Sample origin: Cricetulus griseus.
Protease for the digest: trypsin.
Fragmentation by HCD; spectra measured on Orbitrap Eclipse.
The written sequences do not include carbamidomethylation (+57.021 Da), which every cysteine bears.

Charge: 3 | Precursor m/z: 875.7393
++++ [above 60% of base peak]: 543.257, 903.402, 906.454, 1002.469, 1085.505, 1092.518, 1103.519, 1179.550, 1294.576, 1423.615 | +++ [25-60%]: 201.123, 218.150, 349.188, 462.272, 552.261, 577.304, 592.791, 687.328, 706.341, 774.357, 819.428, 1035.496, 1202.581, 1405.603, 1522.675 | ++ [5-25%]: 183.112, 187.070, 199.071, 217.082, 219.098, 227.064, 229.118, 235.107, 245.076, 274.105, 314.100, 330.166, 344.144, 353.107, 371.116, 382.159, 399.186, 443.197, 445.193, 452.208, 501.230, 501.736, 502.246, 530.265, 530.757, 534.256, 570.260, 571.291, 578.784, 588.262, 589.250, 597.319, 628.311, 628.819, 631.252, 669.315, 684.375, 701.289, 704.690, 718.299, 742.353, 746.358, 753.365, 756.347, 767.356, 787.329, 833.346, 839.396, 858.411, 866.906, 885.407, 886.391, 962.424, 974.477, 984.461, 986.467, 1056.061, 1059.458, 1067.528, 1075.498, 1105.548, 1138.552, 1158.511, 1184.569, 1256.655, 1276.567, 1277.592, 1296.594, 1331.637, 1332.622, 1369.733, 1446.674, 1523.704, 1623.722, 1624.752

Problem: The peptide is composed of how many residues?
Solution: The peptide is 24 residues long.

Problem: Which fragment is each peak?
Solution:
218.150,y2 +AK
349.188,y3 +M
462.272,y4 +L
577.304,y5 +D
706.341,y6 +E
819.428,y7 +L
906.454,y8 +S
1035.496,y9 +E
1092.518,y10 +G
1179.550,y11 +S
1294.576,y12 +D
1423.615,y13 +E
1522.675,y14 +V
1623.722,y15 +T
501.230,b4
588.262,b5 +S
687.328,b6 +V
774.357,b7 +S
903.402,b8 +E
452.208,b8(2+)
1002.469,b9 +V
501.736,b9(2+)
1103.519,b10 +T
552.261,b10(2+)
1202.581,b11 +V
1331.637,b12 +E
1446.674,b13 +D
767.356,b14(2+) +S
201.123,y2-NH3
1075.498,y10-NH3
1276.567,y12-H2O
1405.603,y13-H2O
669.315,b6-H2O
756.347,b7-H2O
443.197,b8-H2O(2+)
984.461,b9-H2O
1085.505,b10-H2O
543.257,b10-H2O(2+)
1184.569,b11-H2O
592.791,b11-H2O(2+)
974.477,a9
187.070,GE internal
199.071,SE-H2O internal
217.082,SE internal
227.064,ED-H2O internal
229.118,EV internal
245.076,ED internal
274.105,SGE internal
330.166,EVT internal
344.144,VED internal
445.193,TVED internal

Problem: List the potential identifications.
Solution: KQEDSVSEVTVEDSGESLEDLMAK, confident

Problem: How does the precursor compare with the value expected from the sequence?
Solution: The computed m/z is 875.7410; the error is therefore -1.9 ppm.